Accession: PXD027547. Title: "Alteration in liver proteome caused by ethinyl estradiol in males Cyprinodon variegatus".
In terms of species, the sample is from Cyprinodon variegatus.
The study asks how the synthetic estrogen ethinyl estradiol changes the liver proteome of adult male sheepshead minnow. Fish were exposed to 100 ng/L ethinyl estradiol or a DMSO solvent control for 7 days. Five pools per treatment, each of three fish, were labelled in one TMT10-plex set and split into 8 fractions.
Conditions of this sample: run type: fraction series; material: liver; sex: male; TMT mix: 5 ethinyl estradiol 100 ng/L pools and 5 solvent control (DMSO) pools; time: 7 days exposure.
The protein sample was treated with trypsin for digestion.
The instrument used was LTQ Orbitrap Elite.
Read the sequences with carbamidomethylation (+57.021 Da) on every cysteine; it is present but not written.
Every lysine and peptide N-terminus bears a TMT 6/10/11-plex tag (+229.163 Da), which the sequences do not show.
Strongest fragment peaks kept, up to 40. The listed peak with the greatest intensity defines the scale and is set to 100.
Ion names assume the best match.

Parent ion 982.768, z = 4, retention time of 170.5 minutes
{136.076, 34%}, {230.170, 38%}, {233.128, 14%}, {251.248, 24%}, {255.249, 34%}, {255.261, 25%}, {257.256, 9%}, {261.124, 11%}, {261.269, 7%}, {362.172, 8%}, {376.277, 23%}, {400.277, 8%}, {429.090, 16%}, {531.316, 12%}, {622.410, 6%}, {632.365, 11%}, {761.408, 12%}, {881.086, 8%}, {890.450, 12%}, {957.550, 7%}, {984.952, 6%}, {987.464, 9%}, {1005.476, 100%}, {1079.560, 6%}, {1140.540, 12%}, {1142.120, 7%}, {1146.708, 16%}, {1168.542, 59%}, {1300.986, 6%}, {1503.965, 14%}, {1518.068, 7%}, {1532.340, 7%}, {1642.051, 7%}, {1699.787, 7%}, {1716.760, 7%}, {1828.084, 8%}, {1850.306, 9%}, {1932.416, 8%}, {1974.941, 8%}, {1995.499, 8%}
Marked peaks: 376.28: y1 +K, 622.41: y3 +FV, 1146.71: y9, 1503.97: y10 +K, 957.55: y13²⁺ +CSY, 400.28: b2 +GL, 531.32: b3 +M, 632.37: b4 +T, 761.41: b5 +E, 890.45: b6 +E, 1005.48: b7 +D, 1168.54: b8 +Y, 987.46: b7-H2O, 1140.54: a8, 233.13: internal YP-CO, 261.12: internal YP, 362.17: internal PYT, 136.08: Y immonium, 230.17: intact tag
Top hit: GLMTEEDYPYTSVEGICSYKPTLAAAFVK (prob. 90%)
Formula: C170[13C]12H282N35[15N]3O53S2
Calculated monoisotopic mass: 3927.0295 Da
Matched intensity: 64%
Source protein: Pro-cathepsin H (A0A3Q2EBH0)
Protein's organism: Cyprinodon variegatus
Observed mass: 3927.043 Da
Order not shown by the fragments: G1-L2, P9-I16, C17-Y19, P21-A26, F27-V28